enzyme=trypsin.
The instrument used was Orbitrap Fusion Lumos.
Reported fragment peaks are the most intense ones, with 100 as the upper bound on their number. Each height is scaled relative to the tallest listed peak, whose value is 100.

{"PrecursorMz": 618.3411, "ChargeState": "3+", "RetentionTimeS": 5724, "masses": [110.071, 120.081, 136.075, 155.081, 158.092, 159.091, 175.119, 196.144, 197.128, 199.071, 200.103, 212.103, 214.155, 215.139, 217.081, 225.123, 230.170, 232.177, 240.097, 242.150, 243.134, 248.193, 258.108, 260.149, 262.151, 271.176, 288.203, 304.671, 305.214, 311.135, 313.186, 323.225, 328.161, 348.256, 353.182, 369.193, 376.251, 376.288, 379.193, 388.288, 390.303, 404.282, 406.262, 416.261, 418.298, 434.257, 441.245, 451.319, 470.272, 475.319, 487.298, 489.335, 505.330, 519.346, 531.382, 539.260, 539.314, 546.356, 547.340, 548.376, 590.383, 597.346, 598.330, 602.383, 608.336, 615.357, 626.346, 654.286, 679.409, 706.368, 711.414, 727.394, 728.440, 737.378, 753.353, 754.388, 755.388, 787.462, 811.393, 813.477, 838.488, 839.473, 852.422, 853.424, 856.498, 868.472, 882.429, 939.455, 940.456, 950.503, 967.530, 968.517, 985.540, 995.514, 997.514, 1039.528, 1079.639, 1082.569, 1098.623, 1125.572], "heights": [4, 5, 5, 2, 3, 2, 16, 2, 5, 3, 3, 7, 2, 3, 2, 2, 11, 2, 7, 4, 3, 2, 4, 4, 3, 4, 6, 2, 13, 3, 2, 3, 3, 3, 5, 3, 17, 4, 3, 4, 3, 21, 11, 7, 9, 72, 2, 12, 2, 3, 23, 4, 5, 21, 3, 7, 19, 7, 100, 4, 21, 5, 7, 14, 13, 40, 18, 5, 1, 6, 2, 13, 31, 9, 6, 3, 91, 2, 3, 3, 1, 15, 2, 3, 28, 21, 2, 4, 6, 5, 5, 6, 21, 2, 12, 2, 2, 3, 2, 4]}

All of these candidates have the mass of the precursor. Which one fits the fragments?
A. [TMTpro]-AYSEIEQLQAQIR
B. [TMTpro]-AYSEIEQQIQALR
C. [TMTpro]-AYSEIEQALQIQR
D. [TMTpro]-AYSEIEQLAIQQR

Option A, [TMTpro]-AYSEIEQLQAQIR. The b and y ions that match come to 16 for A, 14 for B, 13 for C and 13 for D.

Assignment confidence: 99%
Fragment annotation: b4 755.388, y5 615.357, y6 728.440, y7 856.498, y4 487.298, y8 985.540, b5 868.472, b2 539.314, b3 626.346, b1 376.251, y1 175.119, y7-17 839.473, b3-18 608.336, a4 727.394, whole tag 305.214, b6 997.514, b4-18 737.378, internal-EQ-18 240.097, y3 416.261, y5-17 598.330, y2 288.203, y8-17 968.517, imm. Y 136.075, y8-18 967.530, b7 1125.572, internal-QL 242.150, y2-17 271.176, internal-EQ 258.108, internal-EI 243.134, internal-EI-28 215.139, y1-17 158.092, internal-QAQ 328.161, internal-QA 200.103, internal-SE-18 199.071, a1 348.256, internal-SE 217.081, internal-QL-28 214.155, y9 1098.623, y4-17 470.272, internal-EI-18 225.123, internal-QLQA 441.245, internal-LQA 313.186, y6-17 711.414